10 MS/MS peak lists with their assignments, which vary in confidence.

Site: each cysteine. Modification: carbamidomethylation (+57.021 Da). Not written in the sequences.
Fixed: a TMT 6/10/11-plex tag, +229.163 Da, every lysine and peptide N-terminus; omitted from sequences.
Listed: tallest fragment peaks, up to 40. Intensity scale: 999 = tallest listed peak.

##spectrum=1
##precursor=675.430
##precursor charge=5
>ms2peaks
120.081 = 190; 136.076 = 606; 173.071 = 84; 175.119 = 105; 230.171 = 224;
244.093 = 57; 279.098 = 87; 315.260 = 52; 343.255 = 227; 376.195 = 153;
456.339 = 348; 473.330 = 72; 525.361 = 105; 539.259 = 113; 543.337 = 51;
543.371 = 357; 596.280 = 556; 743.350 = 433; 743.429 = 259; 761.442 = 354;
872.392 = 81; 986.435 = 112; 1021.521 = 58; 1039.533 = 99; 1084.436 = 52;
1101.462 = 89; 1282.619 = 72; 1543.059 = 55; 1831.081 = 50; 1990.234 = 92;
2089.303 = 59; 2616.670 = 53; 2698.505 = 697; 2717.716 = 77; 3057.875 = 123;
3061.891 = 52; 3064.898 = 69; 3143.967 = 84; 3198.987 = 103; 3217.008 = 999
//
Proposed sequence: ALELTGLKVFGNEIKLEKPK
How sure: probable
Theoretical neutral mass: 3372.1134 Da
Share of listed intensity explained: 12%
Organism: Homo sapiens
Marked peaks:
m/z 120.081: imm F
m/z 230.171: intact tag
m/z 473.330: y2
m/z 543.337: b3
m/z 1543.059: y7
m/z 1831.081: b13
m/z 1990.234: y11
m/z 2089.303: y12
m/z 2616.670: y15
m/z 2717.716: y16

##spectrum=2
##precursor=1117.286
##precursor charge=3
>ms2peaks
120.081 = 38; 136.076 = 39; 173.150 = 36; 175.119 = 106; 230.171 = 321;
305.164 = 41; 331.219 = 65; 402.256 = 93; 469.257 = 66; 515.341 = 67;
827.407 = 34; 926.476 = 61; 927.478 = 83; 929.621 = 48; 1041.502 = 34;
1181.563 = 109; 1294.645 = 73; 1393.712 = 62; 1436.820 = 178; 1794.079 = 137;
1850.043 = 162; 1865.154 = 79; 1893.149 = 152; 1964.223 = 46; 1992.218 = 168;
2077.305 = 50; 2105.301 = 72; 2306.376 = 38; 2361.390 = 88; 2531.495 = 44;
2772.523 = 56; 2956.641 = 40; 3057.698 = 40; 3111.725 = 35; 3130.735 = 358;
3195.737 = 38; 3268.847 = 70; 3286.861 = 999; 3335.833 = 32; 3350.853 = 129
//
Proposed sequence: TAIGKAGYTDKVVIGM[+15.9949]DVAASEFFR
How sure: confident
Theoretical neutral mass: 3348.8360 Da
Share of listed intensity explained: 53%
Organism: Homo sapiens
Marked peaks:
m/z 120.081: imm F
m/z 136.076: imm Y
m/z 175.119: y1
m/z 230.171: intact tag
m/z 305.164: y2-NH3
m/z 331.219: b1
m/z 402.256: b2
m/z 469.257: y3
m/z 515.341: b3
m/z 827.407: y7
m/z 926.476: y8
m/z 929.621: b5
m/z 1041.502: y9
m/z 1181.563: y11-CH4SO
m/z 1294.645: y12-CH4SO
m/z 1393.712: y13-CH4SO
m/z 1436.820: b10
m/z 1794.079: b11
m/z 1850.043: y15-CH4SO
m/z 1865.154: a12
m/z 1893.149: b12
m/z 1964.223: a13
m/z 1992.218: b13
m/z 2077.305: a14
m/z 2105.301: b14
m/z 3111.725: b24-CH4SO

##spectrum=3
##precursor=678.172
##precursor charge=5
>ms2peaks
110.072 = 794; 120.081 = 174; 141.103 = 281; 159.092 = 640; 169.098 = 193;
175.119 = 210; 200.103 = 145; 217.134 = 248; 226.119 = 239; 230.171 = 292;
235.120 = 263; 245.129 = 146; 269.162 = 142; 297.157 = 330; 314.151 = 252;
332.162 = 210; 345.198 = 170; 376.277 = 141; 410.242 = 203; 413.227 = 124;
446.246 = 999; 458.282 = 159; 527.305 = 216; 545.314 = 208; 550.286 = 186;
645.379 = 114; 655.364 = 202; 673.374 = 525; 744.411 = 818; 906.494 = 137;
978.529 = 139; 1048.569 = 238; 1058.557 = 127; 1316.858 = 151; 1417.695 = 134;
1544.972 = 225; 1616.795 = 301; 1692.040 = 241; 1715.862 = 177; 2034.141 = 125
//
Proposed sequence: TDPHLCDFLETHFLDEEVKLIK
How sure: possible
Marked peaks:
m/z 110.072: imm H
m/z 120.081: imm F
m/z 230.171: intact tag
m/z 376.277: y1
m/z 446.246: b2
m/z 1316.858: y7
m/z 1544.972: y9
m/z 1692.040: y10

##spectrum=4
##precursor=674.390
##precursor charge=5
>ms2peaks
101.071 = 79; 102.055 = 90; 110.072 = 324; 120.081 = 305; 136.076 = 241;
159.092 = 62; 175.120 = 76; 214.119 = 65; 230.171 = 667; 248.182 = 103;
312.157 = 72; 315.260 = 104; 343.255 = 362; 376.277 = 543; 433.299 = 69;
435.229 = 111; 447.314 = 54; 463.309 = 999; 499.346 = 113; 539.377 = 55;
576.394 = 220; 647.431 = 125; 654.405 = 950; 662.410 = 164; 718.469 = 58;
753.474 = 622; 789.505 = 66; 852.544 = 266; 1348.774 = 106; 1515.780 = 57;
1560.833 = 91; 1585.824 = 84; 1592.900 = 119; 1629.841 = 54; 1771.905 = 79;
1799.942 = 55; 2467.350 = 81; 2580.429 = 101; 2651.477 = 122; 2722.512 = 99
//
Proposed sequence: LPVDVVVNASNEDLKHYGGLAAALSK
How sure: probable
Theoretical neutral mass: 3366.9120 Da
Share of listed intensity explained: 74%
Organism: Homo sapiens
Marked peaks:
m/z 102.055: imm E
m/z 110.072: imm H
m/z 136.076: imm Y
m/z 214.119: internal VN
m/z 230.171: intact tag
m/z 312.157: internal PVD
m/z 315.260: a1
m/z 343.255: b1
m/z 376.277: y1
m/z 463.309: y2
m/z 539.377: b3
m/z 576.394: y3
m/z 647.431: y4
m/z 654.405: b4
m/z 718.469: y5
m/z 753.474: b5
m/z 789.505: y6
m/z 852.544: b6
m/z 1348.774: y22-H2O^2

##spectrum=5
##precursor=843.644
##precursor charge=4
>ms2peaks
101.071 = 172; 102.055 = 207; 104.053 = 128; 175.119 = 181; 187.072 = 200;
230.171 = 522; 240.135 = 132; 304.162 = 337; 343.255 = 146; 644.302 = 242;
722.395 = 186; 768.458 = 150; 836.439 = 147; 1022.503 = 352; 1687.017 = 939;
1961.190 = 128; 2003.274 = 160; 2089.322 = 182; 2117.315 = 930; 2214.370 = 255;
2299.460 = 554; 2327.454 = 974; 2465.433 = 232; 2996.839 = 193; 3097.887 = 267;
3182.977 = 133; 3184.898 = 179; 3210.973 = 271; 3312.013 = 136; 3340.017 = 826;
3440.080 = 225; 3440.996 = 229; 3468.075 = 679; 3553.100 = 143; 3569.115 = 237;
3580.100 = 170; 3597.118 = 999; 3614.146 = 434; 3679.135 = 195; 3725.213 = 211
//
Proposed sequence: LYSENEGMASNQGKMENEEQPQDER
How sure: probable
Theoretical neutral mass: 3370.5447 Da
Share of listed intensity explained: 20%
Organism: Homo sapiens
Marked peaks:
m/z 101.071: imm Q
m/z 102.055: imm E
m/z 104.053: imm M
m/z 175.119: y1
m/z 230.171: intact tag
m/z 304.162: y2
m/z 343.255: b1
m/z 644.302: y5
m/z 722.395: b4
m/z 836.439: b5
m/z 1022.503: b7

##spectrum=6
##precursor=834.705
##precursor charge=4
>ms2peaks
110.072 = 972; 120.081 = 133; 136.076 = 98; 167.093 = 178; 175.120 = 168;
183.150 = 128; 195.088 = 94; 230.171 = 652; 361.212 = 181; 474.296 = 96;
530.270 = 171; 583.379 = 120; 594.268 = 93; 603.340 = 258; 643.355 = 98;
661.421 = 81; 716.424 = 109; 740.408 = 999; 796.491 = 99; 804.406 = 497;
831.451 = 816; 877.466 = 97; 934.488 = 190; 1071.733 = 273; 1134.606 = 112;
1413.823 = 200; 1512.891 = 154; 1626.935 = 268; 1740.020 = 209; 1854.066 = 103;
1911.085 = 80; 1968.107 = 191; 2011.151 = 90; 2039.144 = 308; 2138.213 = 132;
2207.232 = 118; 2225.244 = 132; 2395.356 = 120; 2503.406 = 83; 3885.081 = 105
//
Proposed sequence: MLEIDPQKVNINGGAVSLGHPIGM[+15.9949]SGAR
How sure: confident
Theoretical neutral mass: 3334.7895 Da
Share of listed intensity explained: 90%
Organism: Homo sapiens
Marked peaks:
m/z 110.072: imm H
m/z 167.093: internal GH-CO
m/z 175.120: y1
m/z 195.088: internal GH
m/z 230.171: intact tag
m/z 361.212: b1
m/z 474.296: b2
m/z 530.270: y6-CH4SO
m/z 583.379: internal PQK
m/z 594.268: y6
m/z 603.340: b3
m/z 643.355: y7-CH4SO
m/z 716.424: b4
m/z 740.408: y8-CH4SO
m/z 796.491: internal PQKVN
m/z 804.406: y8
m/z 831.451: b5
m/z 877.466: y9-CH4SO
m/z 934.488: y10-CH4SO
m/z 1134.606: y12-CH4SO
m/z 1413.823: b8
m/z 1512.891: b9
m/z 1626.935: b10
m/z 1740.020: b11
m/z 1854.066: b12
m/z 1911.085: b13
m/z 1968.107: b14
m/z 2011.151: a15
m/z 2039.144: b15
m/z 2138.213: b16
m/z 2207.232: b17-H2O
m/z 2225.244: b17
m/z 2395.356: b19

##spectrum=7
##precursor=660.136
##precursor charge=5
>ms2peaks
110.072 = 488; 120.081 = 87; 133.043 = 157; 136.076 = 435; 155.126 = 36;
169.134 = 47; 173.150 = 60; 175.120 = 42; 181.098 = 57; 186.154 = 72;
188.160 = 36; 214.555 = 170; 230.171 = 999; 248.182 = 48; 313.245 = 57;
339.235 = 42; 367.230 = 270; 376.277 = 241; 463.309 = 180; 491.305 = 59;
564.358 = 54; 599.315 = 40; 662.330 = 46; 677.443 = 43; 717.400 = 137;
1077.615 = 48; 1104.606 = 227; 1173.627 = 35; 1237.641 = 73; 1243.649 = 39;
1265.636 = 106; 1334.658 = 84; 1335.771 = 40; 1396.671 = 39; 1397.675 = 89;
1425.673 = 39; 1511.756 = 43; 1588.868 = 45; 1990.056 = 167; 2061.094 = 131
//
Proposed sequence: HYCGKCCLTYCFNKPEDK
How sure: probable
Theoretical neutral mass: 3295.6422 Da
Share of listed intensity explained: 63%
Organism: Homo sapiens
Marked peaks:
m/z 110.072: imm H
m/z 120.081: imm F
m/z 133.043: imm C(cam)
m/z 136.076: imm Y
m/z 230.171: intact tag
m/z 339.235: a1
m/z 367.230: b1
m/z 376.277: y1
m/z 491.305: y2
m/z 662.330: a3
m/z 717.400: y4
m/z 1104.606: b5
m/z 1335.771: y7

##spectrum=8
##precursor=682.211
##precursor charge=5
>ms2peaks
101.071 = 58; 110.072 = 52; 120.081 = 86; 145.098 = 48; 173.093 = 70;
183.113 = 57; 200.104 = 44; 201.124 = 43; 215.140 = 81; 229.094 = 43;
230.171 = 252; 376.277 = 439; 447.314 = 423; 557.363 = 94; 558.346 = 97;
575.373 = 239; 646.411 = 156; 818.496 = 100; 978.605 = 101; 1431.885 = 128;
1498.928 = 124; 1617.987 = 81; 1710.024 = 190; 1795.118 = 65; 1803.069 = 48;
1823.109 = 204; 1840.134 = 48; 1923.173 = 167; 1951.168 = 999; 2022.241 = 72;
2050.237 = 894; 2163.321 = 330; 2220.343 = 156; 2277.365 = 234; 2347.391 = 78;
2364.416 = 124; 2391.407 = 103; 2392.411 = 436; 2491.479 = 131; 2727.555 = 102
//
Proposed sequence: YIKDKYPNLQVIGGNVVTAAQAK
How sure: confident
Theoretical neutral mass: 3406.0159 Da
Share of listed intensity explained: 81%
Organism: Homo sapiens
Marked peaks:
m/z 101.071: imm Q
m/z 145.098: internal TA-CO
m/z 173.093: internal TA
m/z 183.113: internal VT-H2O
m/z 200.104: internal AQ
m/z 201.124: internal VT
m/z 229.094: internal GGN
m/z 230.171: intact tag
m/z 376.277: y1
m/z 447.314: y2
m/z 557.363: y3-H2O
m/z 558.346: y3-NH3
m/z 575.373: y3
m/z 646.411: y4
m/z 818.496: y6
m/z 978.605: b4
m/z 1498.928: b6
m/z 1710.024: b8
m/z 1795.118: a9
m/z 1823.109: b9
m/z 1923.173: a10
m/z 1951.168: b10
m/z 2022.241: a11
m/z 2050.237: b11
m/z 2163.321: b12
m/z 2220.343: b13
m/z 2277.365: b14
m/z 2391.407: b15

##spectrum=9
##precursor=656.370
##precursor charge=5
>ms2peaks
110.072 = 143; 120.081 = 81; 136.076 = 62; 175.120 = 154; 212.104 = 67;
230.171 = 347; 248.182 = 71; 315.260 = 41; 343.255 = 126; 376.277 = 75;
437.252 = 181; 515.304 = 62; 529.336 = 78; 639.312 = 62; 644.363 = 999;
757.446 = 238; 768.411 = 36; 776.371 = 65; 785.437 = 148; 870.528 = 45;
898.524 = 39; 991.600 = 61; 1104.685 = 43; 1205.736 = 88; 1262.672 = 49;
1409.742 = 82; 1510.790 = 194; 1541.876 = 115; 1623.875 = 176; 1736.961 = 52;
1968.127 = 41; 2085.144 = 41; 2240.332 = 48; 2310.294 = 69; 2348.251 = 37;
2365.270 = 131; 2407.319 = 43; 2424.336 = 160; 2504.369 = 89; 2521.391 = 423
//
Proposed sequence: LWDIPNSKEILTFKEHSDYVR
How sure: confident
Theoretical neutral mass: 3276.8115 Da
Share of listed intensity explained: 85%
Organism: Homo sapiens
Marked peaks:
m/z 110.072: imm H
m/z 120.081: imm F
m/z 136.076: imm Y
m/z 175.120: y1
m/z 212.104: internal PN
m/z 230.171: intact tag
m/z 315.260: a1
m/z 343.255: b1
m/z 437.252: y3
m/z 529.336: b2
m/z 639.312: y5
m/z 644.363: b3
m/z 757.446: b4
m/z 776.371: y6
m/z 785.437: internal PNSKE
m/z 898.524: internal PNSKEI
m/z 1262.672: y8
m/z 1409.742: y9
m/z 1510.790: y10
m/z 1541.876: b9
m/z 1623.875: y11
m/z 1736.961: y12
m/z 2310.294: y15
m/z 2407.319: y16-NH3
m/z 2424.336: y16
m/z 2504.369: y17-NH3
m/z 2521.391: y17

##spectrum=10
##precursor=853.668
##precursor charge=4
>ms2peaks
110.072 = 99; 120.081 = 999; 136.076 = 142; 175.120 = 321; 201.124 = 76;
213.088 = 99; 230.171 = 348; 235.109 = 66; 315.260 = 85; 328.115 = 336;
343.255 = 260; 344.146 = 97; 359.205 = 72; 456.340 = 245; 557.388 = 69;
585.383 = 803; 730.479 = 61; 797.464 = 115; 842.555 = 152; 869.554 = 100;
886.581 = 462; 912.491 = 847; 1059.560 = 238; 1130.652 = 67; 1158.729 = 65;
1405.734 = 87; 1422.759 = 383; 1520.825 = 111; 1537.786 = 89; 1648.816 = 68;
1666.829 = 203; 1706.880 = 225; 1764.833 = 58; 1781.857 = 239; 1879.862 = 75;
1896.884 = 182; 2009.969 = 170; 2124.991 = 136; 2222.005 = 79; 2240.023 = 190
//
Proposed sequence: ILEPDDFLDDLDDEDYEEDTPKRR
How sure: confident
Theoretical neutral mass: 3410.6407 Da
Share of listed intensity explained: 89%
Organism: Homo sapiens
Marked peaks:
m/z 120.081: imm F
m/z 136.076: imm Y
m/z 175.120: y1
m/z 213.088: internal PD
m/z 230.171: intact tag
m/z 315.260: a1
m/z 328.115: internal PDD
m/z 343.255: b1
m/z 344.146: internal LDD
m/z 456.340: b2
m/z 557.388: a3
m/z 585.383: b3
m/z 797.464: b5
m/z 869.554: y5-NH3
m/z 886.581: y5
m/z 912.491: b6
m/z 1059.560: b7
m/z 1130.652: y7
m/z 1405.734: y9-NH3
m/z 1422.759: y9
m/z 1537.786: y10
m/z 1648.816: y11-H2O
m/z 1666.829: y11
m/z 1764.833: y12-NH3
m/z 1781.857: y12
m/z 1879.862: y13-NH3
m/z 1896.884: y13
m/z 2009.969: y14
m/z 2124.991: y15
m/z 2222.005: y16-H2O
m/z 2240.023: y16

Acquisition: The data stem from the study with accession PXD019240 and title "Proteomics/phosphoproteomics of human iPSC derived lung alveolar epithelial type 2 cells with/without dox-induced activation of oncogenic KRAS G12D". Organism of origin: Homo sapiens. The proteins were cleaved with trypsin. These spectra were measured on Q Exactive HF-X. Charge deconvolution was applied to those fragments whose charge was readable.